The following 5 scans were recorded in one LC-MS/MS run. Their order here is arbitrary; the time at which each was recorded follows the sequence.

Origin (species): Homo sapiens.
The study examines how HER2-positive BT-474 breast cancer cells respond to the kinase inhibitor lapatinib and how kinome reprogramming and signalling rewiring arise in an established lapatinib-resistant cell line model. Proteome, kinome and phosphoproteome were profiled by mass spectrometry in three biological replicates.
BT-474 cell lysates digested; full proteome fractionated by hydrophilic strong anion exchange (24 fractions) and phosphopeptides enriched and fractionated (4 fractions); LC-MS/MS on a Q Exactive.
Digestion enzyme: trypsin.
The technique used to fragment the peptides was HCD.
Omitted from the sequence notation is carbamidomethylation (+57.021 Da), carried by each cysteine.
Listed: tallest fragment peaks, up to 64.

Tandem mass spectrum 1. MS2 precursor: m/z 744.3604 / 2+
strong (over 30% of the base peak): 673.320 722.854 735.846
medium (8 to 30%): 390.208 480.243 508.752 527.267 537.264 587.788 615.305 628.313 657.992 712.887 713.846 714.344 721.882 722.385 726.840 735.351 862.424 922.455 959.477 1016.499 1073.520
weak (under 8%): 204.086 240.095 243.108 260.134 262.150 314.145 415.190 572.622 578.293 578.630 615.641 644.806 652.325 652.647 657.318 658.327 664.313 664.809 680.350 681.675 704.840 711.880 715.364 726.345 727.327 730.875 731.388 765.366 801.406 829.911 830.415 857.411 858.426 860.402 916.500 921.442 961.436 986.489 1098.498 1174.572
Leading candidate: (carb)-VGNTGGPPHTHGASR [very strong]
Peak identities:
- y2, 262.15
- y4, 390.21
- y5, 527.27
- y6, 628.31
- y7, 765.37
- y8, 862.42
- y9, 959.48
- y9++, 480.24
- y10, 1016.50
- y10++, 508.75
- y11, 1073.52
- y11++, 537.26
- y12, 1174.57
- y12++, 587.79
- y13++, 644.81
- y14++, 673.32
- b3, 314.15
- b4, 415.19
- b9, 860.40
- b10, 961.44
- b11, 1098.50
- y14-H2O++, 664.31
- y14-NH3++, 664.81
- precursor-H2O++, 735.35
- precursor-NH3++, 735.85
Retention time: 20.2 min

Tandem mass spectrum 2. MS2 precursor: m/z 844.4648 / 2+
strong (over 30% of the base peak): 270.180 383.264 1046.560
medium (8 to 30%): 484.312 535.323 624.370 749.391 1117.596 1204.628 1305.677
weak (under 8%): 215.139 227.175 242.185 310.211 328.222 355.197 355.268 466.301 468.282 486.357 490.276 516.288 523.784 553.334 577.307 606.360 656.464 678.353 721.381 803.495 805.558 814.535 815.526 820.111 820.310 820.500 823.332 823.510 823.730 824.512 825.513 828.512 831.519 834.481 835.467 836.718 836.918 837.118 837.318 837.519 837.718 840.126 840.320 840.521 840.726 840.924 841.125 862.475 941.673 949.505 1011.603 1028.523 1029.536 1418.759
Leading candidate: (carb)-LLLTSAPSLATSPAFR [strong]
Peak identities:
- y4, 490.28
- y5, 577.31
- y6, 678.35
- y7, 749.39
- y8, 862.48
- y9, 949.51
- y10, 1046.56
- y10++, 523.78
- y11, 1117.60
- y12, 1204.63
- y13, 1305.68
- y14, 1418.76
- b2, 270.18
- b3, 383.26
- b4, 484.31
- y10-NH3, 1029.54
- b4-H2O, 466.30
- b5-H2O, 553.33
- b6-H2O, 624.37
- a2, 242.19
- a3, 355.27
- precursor-H2O++, 835.47
- int LT, 215.14
- int LL, 227.18
- int LLT-H2O, 310.21
- int LLT, 328.22
Retention time: 81.6 min

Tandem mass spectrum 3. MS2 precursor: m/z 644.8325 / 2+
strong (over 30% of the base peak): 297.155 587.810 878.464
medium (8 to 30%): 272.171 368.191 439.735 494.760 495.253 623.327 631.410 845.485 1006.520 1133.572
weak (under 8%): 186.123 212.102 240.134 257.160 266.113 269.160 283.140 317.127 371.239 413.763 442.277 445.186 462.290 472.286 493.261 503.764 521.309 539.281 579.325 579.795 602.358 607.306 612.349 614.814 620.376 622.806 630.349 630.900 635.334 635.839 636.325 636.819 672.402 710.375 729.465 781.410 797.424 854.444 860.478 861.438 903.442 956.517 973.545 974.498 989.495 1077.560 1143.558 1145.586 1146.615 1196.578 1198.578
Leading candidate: (carb)-APAQPAMHAVPR [very strong]
Peak identities:
- y2, 272.17
- y3, 371.24
- y4, 442.28
- y6, 710.38
- y7, 781.41
- y8, 878.46
- y8++, 439.74
- y9, 1006.52
- y9++, 503.76
- y10, 1077.56
- y10++, 539.28
- y11++, 587.81
- b2, 212.10
- b3, 283.14
- y8-NH3, 861.44
- y9-NH3, 989.50
- y9-NH3++, 495.25
- int PAQ, 297.16
- int AQPA, 368.19
Retention time: 26.5 min

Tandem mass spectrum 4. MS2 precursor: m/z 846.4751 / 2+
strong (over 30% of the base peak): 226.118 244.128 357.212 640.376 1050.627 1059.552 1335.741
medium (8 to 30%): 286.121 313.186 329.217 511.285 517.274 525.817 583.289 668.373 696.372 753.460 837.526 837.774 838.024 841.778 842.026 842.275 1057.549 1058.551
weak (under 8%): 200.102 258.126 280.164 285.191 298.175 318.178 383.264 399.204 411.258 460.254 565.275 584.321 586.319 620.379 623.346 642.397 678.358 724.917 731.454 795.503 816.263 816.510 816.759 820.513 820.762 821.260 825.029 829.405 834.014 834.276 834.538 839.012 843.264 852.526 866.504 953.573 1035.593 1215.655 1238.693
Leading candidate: (carb)-TVIPGMPTVIPPGLTR [very strong]
Peak identities:
- y6, 640.38
- y7, 753.46
- y8, 852.53
- y9, 953.57
- y10, 1050.63
- y10++, 525.82
- y12, 1238.69
- y13, 1335.74
- y13++, 668.37
- y14++, 724.92
- b2, 244.13
- b3, 357.21
- b5, 511.29
- y6-NH3, 623.35
- b2-H2O, 226.12
- a3, 329.22
- int PTV-H2O, 280.16
- int PGM, 286.12
- int PTV, 298.18
- int IPGM, 399.20
- int PTVI, 411.26
- int PGMPTV, 583.29
Retention time: 74.5 min

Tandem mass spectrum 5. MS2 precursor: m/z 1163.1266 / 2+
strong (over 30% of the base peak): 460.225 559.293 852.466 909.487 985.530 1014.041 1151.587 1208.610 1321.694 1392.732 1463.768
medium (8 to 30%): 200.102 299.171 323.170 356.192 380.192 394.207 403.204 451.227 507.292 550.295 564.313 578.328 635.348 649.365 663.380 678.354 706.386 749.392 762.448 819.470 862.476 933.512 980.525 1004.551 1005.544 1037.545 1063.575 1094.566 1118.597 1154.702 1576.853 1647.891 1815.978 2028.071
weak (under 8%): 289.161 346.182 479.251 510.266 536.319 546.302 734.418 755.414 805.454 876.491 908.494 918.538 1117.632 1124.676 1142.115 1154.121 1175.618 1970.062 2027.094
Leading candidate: (carb)-GVVGPGPAAIAALGGGGAGPPVVGGGGGR [very strong]
Peak identities:
- y3, 289.16
- y4, 346.18
- y5, 403.20
- y6, 460.23
- y7, 559.29
- y9, 755.41
- y10, 852.47
- y11, 909.49
- y12, 980.53
- y13, 1037.55
- y14, 1094.57
- y15, 1151.59
- y16, 1208.61
- y17, 1321.69
- y18, 1392.73
- y19, 1463.77
- y20, 1576.85
- y21, 1647.89
- y23, 1815.98
- y23++, 908.49
- y25, 1970.06
- y25++, 985.53
- y26++, 1014.04
- y27++, 1063.58
- b2, 200.10
- b3, 299.17
- b4, 356.19
- b6, 510.27
- b8, 678.35
- b9, 749.39
- b10, 862.48
- b11, 933.51
- b12, 1004.55
- b13, 1117.63
- precursor-H2O++, 1154.12
- int PGPA, 323.17
- int PGPAA, 394.21
- int PGPAAI, 507.29
Retention time: 65.8 min